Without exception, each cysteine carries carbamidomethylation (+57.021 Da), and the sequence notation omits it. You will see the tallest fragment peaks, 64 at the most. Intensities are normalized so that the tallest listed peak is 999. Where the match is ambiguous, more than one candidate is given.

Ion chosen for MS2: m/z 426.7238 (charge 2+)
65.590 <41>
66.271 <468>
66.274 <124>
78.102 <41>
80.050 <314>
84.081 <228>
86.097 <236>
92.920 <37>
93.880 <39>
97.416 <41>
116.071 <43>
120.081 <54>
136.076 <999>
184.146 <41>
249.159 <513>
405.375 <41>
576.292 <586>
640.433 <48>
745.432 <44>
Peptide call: YLGLACR (0.60)
Labelled peaks:
L/I immonium: 86.097
Y immonium: 136.076
a2: 249.159
y5: 576.292

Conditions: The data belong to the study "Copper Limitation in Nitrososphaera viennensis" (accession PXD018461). Biological source: Nitrososphaera viennensis EN76. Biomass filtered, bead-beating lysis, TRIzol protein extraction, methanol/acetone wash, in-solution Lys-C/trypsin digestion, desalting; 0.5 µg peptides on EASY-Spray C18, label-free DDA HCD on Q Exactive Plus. The sample: strain: EN76; material: cells; treatment: copper limitation (TETA chelator); time: 13 days; extract: TRIzol protein extract. Digestion: trypsin. Spectra from Q Exactive Plus. The software merged each recognised isotope cluster into one peak at charge 1.